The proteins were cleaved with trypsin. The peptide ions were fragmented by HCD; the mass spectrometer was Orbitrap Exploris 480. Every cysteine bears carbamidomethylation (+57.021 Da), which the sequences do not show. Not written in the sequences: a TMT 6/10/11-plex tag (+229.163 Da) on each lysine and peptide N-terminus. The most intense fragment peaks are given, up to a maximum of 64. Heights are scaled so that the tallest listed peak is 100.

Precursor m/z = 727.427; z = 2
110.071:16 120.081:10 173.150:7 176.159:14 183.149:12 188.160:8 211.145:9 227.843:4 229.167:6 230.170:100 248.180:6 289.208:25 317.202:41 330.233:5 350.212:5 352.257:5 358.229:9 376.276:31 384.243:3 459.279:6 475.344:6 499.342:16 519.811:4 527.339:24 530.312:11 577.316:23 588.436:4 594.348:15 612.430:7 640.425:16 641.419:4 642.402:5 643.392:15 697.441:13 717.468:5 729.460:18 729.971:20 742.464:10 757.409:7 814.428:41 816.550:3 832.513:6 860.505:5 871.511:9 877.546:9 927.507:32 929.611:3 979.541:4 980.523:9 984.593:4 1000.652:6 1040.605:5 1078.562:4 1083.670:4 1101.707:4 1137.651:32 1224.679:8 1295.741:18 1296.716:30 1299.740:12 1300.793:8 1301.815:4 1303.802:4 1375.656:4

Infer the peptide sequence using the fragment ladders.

The neutral mass is 1452.839 Da for the 2+ precursor at m/z 727.427.

The y ladder begins at 19.018 (water plus a proton) and is read from the C-terminus:
y1 376.276: +357.258 = K(+229.16)
y? 594.348: +218.072 = a gap (could be A + M(+15.99), or M + S, in either order)
y? 757.409: +163.061 = Y
y? 814.428: +57.019 = G
y? 927.507: +113.079 = L/I
y? 1040.605: +113.098 = L/I
y? 1137.651: +97.046 = P
Last y ion to MH+: 316.20 = S with the terminal +229.16

b ladder as read from the N-terminus, with a proton (1.007) as the base:
b1 317.202: +316.195 = S with the terminal +229.16
b3 527.339: +210.137 = a gap (could be L/I + P, in either order)
b4 640.425: +113.086 = L/I
b5 697.441: +57.016 = G
b6 860.505: +163.064 = Y
b? 1078.562: +218.057 = a gap (could be A + M(+15.99), or M + S, in either order)
The gap from the last b ion to the whole peptide (MH+, less water) is 357.27, which corresponds to K(+229.16)

So far the sequence reads SPLLGY<218.057>K, with masses in place of the unread parts. L is written for L/I.

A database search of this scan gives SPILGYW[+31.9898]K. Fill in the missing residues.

- W[+31.9898]: calculated 218.069, observed 218.057
Its calculated mass is 1452.838 Da, and the precursor gives 1452.839.

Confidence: 90%
Ion assignments: {"376.28": "y1", "594.35": "y2", "757.41": "y3", "814.43": "y4", "927.51": "y5", "1040.61": "y6", "1137.65": "y7", "317.20": "b1", "527.34": "b3", "640.43": "b4", "697.44": "b5", "860.51": "b6", "1078.56": "b7", "577.32": "y2-NH3", "289.21": "a1", "499.34": "a3", "612.43": "a4", "832.51": "a6", "183.15": "int PI-CO", "211.15": "int PI", "230.17": "intact tag"}